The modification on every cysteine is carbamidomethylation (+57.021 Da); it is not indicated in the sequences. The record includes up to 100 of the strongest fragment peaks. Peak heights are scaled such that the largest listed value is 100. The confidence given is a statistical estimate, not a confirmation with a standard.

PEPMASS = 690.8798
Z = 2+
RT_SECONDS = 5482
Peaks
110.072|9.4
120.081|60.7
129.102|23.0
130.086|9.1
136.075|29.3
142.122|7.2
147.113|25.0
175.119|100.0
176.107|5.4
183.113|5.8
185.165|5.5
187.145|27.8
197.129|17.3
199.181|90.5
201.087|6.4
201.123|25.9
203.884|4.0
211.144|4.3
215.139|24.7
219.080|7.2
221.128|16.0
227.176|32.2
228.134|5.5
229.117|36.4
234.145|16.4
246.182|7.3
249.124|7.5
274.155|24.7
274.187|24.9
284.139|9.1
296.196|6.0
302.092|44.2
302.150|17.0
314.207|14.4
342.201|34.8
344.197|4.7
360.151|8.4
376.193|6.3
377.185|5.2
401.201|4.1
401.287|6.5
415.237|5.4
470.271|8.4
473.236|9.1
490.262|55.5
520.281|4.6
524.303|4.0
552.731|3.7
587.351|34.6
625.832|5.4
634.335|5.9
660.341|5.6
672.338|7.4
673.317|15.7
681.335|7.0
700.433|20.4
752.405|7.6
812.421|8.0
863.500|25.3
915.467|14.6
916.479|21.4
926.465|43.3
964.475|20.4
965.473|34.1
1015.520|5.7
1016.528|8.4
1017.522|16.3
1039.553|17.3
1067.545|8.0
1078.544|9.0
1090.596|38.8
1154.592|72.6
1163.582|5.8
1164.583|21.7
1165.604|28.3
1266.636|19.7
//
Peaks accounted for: y1 175.119 | y3 401.287 | y5 587.351 | y6 700.433 | y7 863.500 | y9 1067.545 | y10 1154.592 | y11^2+ 634.335 | b2 227.176 | b3 314.207 | b6 681.335 | y10-CH4SO 1090.596 | y11-NH3^2+ 625.832 | b3-H2O 296.196 | b9-CH4SO 916.479 | a2 199.181 | Y immonium 136.075
Rank 1: IISGM[+15.9949]YLGEILR - firm, 99%
Elemental formula: C62H105N15O18S; Calculated mass: 1379.7483 Da; Mass error: -2.3 ppm; Share of listed intensity explained: 36%; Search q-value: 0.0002; Stretches of unproven order: G4-M5, G8-E9

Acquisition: Biological source: Arabidopsis thaliana. Experimental condition: strain: Columbia-0; genotype: wild type. enzyme=trypsin. Data were collected with HCD fragmentation on Q Exactive HF.